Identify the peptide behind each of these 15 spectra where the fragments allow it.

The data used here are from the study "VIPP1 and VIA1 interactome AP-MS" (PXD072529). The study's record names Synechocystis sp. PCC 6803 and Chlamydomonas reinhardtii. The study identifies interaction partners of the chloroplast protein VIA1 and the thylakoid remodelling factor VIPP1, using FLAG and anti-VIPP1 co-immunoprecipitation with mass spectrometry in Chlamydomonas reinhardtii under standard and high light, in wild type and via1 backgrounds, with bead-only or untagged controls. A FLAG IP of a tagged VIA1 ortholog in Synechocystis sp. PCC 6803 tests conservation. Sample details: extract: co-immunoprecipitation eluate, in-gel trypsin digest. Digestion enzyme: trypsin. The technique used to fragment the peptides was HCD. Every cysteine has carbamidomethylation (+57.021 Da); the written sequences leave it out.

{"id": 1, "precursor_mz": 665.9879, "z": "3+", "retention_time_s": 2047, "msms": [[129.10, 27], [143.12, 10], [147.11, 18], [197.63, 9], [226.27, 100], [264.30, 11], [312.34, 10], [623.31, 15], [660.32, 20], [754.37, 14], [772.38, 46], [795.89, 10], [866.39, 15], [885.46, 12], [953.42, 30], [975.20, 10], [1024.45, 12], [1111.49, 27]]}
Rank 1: E[Methyl]DKVASQLSASDKESMEK (prob. 0.15); or EDK[Methyl]VASQLSASDKESMEK (prob. 0.10); or ED[Methyl]KVASQLSASDKESMEK (prob. 0.10)
The peaks do not settle the modification site.
Neutral mass: 1994.942 Da
What each peak is, taking the likeliest candidate:
- 772.38: b7
- 953.42: y8
- 1111.49: y10
- 129.10: y1-H2O
- 660.32: p-NH3+++
- 147.11: y1
- 866.39: y7
- 754.37: b7-H2O
- 1024.45: y9
- 885.46: b8

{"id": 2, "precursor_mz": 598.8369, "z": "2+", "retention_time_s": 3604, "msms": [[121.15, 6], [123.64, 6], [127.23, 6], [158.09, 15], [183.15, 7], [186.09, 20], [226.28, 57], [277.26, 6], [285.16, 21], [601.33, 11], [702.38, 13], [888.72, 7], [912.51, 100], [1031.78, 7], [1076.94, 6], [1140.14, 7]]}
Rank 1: NAVPITPTLN[Deamidated]R (prob. 0.75)
Neutral mass: 1195.659 Da
What each peak is:
- 912.51: y8
- 285.16: b3
- 186.09: b2
- 158.09: a2
- 702.38: y6
- 601.33: y5

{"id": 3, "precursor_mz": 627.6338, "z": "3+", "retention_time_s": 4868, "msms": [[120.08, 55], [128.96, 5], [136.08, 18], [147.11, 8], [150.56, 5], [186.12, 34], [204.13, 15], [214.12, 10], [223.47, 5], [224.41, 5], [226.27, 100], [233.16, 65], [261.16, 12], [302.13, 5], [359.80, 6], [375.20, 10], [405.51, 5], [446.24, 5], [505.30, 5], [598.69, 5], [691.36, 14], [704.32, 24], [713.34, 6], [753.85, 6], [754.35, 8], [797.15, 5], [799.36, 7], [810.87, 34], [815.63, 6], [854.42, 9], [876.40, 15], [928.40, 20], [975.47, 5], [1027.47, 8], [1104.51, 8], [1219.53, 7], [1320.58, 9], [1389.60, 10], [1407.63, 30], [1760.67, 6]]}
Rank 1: FINVSTDEVYGETSLGK and a sodium ion in place of a proton (+21.982 Da), position not fixed by the fragments (prob. 0.90)
Neutral mass: 1879.880 Da
What each peak is:
- 233.16: a2
- 120.08: Imm-F
- 810.87: y15++
- 186.12: y2-H2O
- 1407.63: y13
- 704.32: y13++
- 928.40: b8
- 136.08: Imm-Y
- 204.13: y2
- 691.36: y7
- 261.16: b2
- 214.12: internal NV
- 1389.60: y13-H2O
- 375.20: b3
- 854.42: y8
- 1320.58: y12
- 1104.51: y10
- 1027.47: b9
- 147.11: y1
- 754.35: y14++ isotope
- 1219.53: y11
- 753.85: y14++
- 505.30: y5

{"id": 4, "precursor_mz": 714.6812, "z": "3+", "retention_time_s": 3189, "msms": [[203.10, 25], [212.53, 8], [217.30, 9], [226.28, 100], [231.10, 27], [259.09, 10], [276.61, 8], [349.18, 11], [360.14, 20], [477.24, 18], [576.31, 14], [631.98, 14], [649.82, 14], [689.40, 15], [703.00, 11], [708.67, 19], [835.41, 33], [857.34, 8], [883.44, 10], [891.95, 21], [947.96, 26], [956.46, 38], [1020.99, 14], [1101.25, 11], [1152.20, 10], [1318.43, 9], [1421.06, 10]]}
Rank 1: TEELNKEVASNSELVQSSR, carrying a sodium ion in place of a proton (+21.982 Da) at an undetermined site (prob. 0.90)
Neutral mass: 2141.022 Da
What each peak is:
- 956.46: y17++
- 835.41: y15++
- 231.10: b2
- 947.96: y17-NH3++
- 203.10: a2
- 891.95: y16++
- 360.14: b3
- 708.67: p-H2O+++
- 477.24: y4
- 689.40: y6
- 649.82: y12++
- 576.31: y5
- 1020.99: y18++
- 349.18: y3
- 883.44: y16-NH3++
- 259.09: internal EE

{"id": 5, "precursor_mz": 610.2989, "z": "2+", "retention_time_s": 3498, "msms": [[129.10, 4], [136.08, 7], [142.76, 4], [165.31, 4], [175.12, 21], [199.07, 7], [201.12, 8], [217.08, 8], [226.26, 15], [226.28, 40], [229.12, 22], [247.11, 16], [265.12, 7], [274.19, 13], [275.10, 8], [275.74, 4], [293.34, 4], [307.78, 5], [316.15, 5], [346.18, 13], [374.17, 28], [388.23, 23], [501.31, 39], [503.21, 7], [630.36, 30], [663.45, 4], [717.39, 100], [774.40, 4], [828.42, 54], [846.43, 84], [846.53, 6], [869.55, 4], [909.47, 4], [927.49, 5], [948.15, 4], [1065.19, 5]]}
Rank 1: [Glu->pyro-Glu]-EYVESELNVR (prob. 0.75)
Neutral mass: 1218.583 Da
What each peak is:
- 717.39: y6
- 846.43: y7
- 828.42: y7-H2O
- 501.31: y4
- 630.36: y5
- 374.17: b3
- 388.23: y3
- 229.12: internal VE
- 175.12: y1
- 247.11: a2
- 346.18: a3
- 274.19: y2
- 201.12: internal VE-CO
- 217.08: internal ES
- 275.10: b2
- 503.21: b4
- 136.08: Imm-Y
- 199.07: internal ES-H2O
- 927.49: y8-H2O
- 316.15: internal VES

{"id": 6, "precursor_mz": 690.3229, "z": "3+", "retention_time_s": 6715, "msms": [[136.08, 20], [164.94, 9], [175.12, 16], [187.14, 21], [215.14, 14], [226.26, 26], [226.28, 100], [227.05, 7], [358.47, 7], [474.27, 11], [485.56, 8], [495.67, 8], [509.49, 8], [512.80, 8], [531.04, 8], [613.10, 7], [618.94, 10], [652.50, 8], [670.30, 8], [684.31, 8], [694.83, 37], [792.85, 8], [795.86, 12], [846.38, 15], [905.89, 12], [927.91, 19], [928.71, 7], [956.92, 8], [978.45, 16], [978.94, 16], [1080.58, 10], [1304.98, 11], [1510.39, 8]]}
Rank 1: LTYTSDYFPQLLDLGER and a calcium ion in place of two protons (+37.947 Da), position not fixed by the fragments (prob. 0.40)
Neutral mass: 2067.947 Da
What each peak is:
- 694.83: y11++
- 187.14: a2
- 136.08: Imm-Y
- 927.91: y15++
- 978.45: y16++
- 175.12: y1
- 846.38: y14++
- 215.14: b2
- 795.86: y13++
- 474.27: y4
- 618.94: y15+++
- 684.31: p-H2O+++

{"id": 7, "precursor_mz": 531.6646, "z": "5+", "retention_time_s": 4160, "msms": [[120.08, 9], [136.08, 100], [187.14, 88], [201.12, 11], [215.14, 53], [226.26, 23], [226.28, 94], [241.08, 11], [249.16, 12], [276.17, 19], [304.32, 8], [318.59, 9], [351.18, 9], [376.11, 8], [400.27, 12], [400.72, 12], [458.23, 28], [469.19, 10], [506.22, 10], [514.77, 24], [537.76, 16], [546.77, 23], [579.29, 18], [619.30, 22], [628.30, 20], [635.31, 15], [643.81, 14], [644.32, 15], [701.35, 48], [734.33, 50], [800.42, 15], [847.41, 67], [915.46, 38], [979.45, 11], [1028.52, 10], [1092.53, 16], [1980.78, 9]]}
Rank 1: IDKHPN[Deamidated]ADSLYLEEIDVGEDKPR (prob. 0.80)
Neutral mass: 2653.287 Da
What each peak is:
- 136.08: Imm-Y
- 701.35: y6
- 915.46: y8
- 458.23: y8++
- 514.77: y9++
- 546.77: b10++
- 628.30: b11++
- 579.29: y10++
- 537.76: b10-H2O++
- 1092.53: b10
- 644.32: y11++ isotope
- 800.42: y7
- 643.81: y11++
- 400.72: y7++
- 400.27: y3
- 979.45: b9
- 201.12: a2
- 351.18: y6++

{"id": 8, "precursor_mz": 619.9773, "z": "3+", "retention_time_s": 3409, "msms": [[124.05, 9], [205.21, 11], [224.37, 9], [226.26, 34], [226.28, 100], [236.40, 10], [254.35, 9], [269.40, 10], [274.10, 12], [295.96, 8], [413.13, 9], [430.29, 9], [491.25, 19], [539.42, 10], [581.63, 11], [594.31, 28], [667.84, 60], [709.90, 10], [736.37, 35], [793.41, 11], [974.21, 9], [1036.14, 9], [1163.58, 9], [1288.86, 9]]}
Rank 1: N[Deamidated]GTLHFGAQSVEADRVR (prob. 0.90)
Intensity explained: 35%
Neutral mass: 1856.910 Da
What each peak is:
- 667.84: y12++
- 736.37: y13++
- 594.31: y11++
- 274.10: b3
- 581.63: y16+++
- 430.29: y3

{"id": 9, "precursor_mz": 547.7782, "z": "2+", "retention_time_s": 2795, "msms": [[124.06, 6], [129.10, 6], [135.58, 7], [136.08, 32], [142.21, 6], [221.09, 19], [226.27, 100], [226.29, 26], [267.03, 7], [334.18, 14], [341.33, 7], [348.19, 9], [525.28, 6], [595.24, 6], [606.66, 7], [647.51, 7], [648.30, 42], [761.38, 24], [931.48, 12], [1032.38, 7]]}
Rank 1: YGLIGQN[Deamidated]GSGK (prob. 0.95)
Intensity explained: 45%
Neutral mass: 1093.542 Da
What each peak is:
- 648.30: y7
- 136.08: Imm-Y
- 761.38: y8
- 221.09: b2
- 334.18: b3
- 931.48: y10
- 348.19: y4
- 129.10: y1-H2O

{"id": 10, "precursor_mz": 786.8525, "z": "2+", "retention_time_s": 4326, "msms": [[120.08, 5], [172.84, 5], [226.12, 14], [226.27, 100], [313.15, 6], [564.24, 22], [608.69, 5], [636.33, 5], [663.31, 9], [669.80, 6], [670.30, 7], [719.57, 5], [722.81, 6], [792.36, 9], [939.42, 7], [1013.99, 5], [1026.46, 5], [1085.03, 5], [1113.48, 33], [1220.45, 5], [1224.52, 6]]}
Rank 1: FSPQSSFEVPM[Dioxidation]ER (prob. 0.85)
Intensity explained: 43%
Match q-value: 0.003
Neutral mass: 1571.690 Da
What each peak is:
- 1113.48: y9
- 564.24: y4
- 663.31: y5
- 792.36: y6
- 939.42: y7
- 670.30: y11++ isotope
- 1224.52: y10-NH3
- 313.15: internal SPQ
- 669.80: y11++
- 1026.46: y8
- 120.08: Imm-F

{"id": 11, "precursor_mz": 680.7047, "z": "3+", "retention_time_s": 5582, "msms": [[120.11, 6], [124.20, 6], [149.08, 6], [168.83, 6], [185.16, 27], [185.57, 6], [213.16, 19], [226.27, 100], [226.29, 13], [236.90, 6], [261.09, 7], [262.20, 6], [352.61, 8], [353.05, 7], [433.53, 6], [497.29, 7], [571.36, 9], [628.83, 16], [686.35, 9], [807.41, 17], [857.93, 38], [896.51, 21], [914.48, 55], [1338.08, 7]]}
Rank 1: VLLTLEDGPSPPEVVTVPR, carrying a sodium ion in place of a proton (+21.982 Da) at an undetermined site (prob. 0.40)
Neutral mass: 2039.092 Da
What each peak is:
- 914.48: y17++
- 857.93: y16++
- 185.16: a2
- 896.51: y8
- 213.16: b2
- 807.41: y15++
- 686.35: y13++
- 571.36: y5
- 497.29: y9++

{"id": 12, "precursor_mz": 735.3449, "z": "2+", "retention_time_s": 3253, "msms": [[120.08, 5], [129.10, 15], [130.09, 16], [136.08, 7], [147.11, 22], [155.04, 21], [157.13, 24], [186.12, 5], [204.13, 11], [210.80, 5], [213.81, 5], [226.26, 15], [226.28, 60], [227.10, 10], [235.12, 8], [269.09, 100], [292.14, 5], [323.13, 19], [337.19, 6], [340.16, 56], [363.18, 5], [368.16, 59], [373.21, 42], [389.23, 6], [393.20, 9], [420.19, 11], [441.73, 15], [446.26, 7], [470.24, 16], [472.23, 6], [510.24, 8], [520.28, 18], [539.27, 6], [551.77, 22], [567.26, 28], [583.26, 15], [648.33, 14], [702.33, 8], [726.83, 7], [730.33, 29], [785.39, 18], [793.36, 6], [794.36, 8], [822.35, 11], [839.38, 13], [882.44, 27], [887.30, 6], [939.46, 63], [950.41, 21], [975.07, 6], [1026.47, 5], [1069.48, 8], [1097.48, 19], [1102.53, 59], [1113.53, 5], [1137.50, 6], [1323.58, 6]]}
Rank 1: GN[Ammonia-loss]NVYGPHQFPEK (prob. 0.60); or GNN[Ammonia-loss]VYGPHQFPEK (prob. 0.15)
The peaks do not settle the modification site.
Neutral mass: 1468.675 Da
What each peak is, taking the likeliest candidate:
- 269.09: b3
- 939.46: y8
- 1102.53: y9
- 368.16: b4
- 340.16: a4
- 373.21: y3
- 882.44: y7
- 147.11: y1
- 551.77: y9++
- 950.41: b9
- 155.04: b2
- 1097.48: b10
- 520.28: y4
- 785.39: y6
- 130.09: y1-NH3
- 470.24: y8++
- 441.73: y7++
- 129.10: y1-H2O
- 648.33: y5
- 420.19: internal GPHQ
- 822.35: b8
- 227.10: internal PE
- 393.20: y6++
- 235.12: internal PH
- 510.24: internal PHQF
- 1069.48: a10
- 136.08: Imm-Y
- 726.83: p-NH3++
- 1323.58: b12
- 363.18: internal PHQ
- 120.08: Imm-F
- 292.14: internal GPH

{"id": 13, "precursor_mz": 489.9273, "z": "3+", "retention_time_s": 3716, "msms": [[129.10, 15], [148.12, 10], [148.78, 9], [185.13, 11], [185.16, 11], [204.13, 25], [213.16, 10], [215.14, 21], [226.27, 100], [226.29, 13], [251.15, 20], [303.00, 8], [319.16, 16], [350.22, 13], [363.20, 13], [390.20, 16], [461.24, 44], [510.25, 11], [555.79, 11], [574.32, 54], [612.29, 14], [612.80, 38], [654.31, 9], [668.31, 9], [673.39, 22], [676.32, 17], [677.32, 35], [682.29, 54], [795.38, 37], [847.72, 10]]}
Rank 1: HLVCN[Deamidated]GLVLAADGK (prob. 0.90)
Intensity explained: 53%
Neutral mass: 1466.760 Da
What each peak is:
- 574.32: y6
- 682.29: b6
- 461.24: y5
- 795.38: b7
- 204.13: y2
- 673.39: y7
- 251.15: b2
- 319.16: y3
- 390.20: y4
- 129.10: y1-H2O
- 350.22: b3
- 185.16: internal LV-CO
- 510.25: b4
- 185.13: internal LA
- 213.16: internal LV

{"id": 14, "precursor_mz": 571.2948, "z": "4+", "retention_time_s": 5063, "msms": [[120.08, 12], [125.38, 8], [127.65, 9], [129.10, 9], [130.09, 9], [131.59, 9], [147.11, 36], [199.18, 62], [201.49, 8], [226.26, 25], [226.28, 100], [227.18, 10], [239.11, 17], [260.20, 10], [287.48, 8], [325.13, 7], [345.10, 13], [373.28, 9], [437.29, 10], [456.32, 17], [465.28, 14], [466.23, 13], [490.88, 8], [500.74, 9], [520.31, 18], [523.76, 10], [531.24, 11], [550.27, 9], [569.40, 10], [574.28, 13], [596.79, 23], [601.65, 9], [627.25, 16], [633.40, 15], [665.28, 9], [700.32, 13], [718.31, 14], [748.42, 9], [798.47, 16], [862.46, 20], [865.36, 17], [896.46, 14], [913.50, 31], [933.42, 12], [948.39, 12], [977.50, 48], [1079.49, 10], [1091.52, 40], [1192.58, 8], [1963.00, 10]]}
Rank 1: IITHPN[Ammonia-loss]FNGNTLDNDIM[Oxidation]LIK (prob. 0.25); or IITHPNFNGN[Ammonia-loss]TLDNDIM[Oxidation]LIK (prob. 0.25); or IITHPNFN[Ammonia-loss]GNTLDNDIM[Oxidation]LIK (prob. 0.25)
The peaks do not settle the modification site.
Neutral mass: 2281.150 Da
What each peak is, taking the likeliest candidate:
- 199.18: a2
- 977.50: b9
- 1091.52: b10
- 147.11: y1
- 913.50: y8-CH4SO
- 596.79: b11++
- 862.46: y7
- 520.31: y4
- 239.11: internal TH
- 456.32: y4-CH4SO
- 627.25: internal PN[Ammonia-loss]FNGN
- 798.47: y7-CH4SO
- 633.40: y5
- 465.28: b4
- 345.10: internal DND
- 120.08: Imm-F
- 260.20: y2
- 569.40: y5-CH4SO
- 437.29: a4
- 227.18: b2
- 130.09: y1-NH3
- 748.42: y6
- 129.10: y1-H2O
- 373.28: y3
- 1192.58: b11

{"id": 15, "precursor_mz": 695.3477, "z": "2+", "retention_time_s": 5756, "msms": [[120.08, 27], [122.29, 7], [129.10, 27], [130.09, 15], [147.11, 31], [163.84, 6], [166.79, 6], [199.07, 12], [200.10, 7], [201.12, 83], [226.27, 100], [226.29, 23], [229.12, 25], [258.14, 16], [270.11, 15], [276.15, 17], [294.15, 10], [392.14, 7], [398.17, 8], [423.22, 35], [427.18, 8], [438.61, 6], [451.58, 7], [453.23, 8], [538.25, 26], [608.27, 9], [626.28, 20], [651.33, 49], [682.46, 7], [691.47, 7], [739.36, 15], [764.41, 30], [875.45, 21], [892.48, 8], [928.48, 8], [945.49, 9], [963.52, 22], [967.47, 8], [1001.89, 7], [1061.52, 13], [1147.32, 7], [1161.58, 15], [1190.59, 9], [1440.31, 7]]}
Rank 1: DLT[Dehydrated]DAQILDFEK (prob. 0.85)
Intensity explained: 73%
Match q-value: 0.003
Neutral mass: 1388.681 Da
What each peak is:
- 201.12: a2
- 651.33: y5
- 423.22: y3
- 147.11: y1
- 764.41: y6
- 129.10: y1-H2O
- 120.08: Imm-F
- 538.25: y4
- 229.12: b2
- 963.52: y8
- 875.45: y7-NH3
- 626.28: b6
- 276.15: y2
- 258.14: y2-H2O
- 739.36: b7
- 270.11: internal T[Dehydrated]DA
- 1161.58: y10
- 130.09: y1-NH3
- 1061.52: y9-NH3
- 199.07: internal T[Dehydrated]D
- 294.15: b3-H2O
- 945.49: y8-H2O
- 608.27: b6-H2O
- 892.48: y7
- 967.47: b9
- 427.18: b4
- 398.17: internal T[Dehydrated]DAQ
- 200.10: internal AQ
- 392.14: internal DFE